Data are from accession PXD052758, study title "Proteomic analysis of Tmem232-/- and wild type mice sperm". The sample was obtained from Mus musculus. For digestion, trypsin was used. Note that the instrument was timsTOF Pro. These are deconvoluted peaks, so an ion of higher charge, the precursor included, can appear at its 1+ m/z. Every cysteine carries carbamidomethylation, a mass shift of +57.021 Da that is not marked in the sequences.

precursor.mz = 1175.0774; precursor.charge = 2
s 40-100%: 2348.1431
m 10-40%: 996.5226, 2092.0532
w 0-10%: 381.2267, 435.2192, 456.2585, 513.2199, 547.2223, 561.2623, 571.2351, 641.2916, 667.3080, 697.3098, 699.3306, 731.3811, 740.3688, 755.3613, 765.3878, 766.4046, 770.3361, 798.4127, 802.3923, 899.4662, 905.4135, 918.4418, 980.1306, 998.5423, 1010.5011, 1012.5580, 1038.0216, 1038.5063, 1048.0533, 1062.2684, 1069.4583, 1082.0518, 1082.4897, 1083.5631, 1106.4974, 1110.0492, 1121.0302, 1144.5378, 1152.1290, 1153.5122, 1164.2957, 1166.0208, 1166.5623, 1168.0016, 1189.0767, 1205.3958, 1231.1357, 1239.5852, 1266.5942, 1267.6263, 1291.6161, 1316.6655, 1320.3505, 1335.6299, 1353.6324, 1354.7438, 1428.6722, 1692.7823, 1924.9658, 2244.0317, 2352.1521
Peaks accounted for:
731.3811: y6+
899.4662: y8+ +PA
996.5226: y9+ +P
1083.5631: y10+ +S
2092.0532: y20+
1082.0518: y21++ +A
641.2916: b7+
770.3361: b8+ +E
1082.4897: b11+ +PSQ
1153.5122: b12+ +A
1266.5942: b13+ +L
1353.6324: b14+ +S
1038.0216: y20-NH3++
1335.6299: b14-H2O+
1166.5623: prec-NH3++
Possible peptides:
  DAAPASQEPSQALSPPAGLAEWR (probable, 90%)
PTMs: none
Protein: Acyl-coenzyme A diphosphatase NUDT19 (Nudt19, P11930)
Species: Mus musculus
Observed mass: 2348.140 Da
Order not fixed by the main ion series: D1-A2, P4-Q7, P9-Q11, P16-A17, G18-R23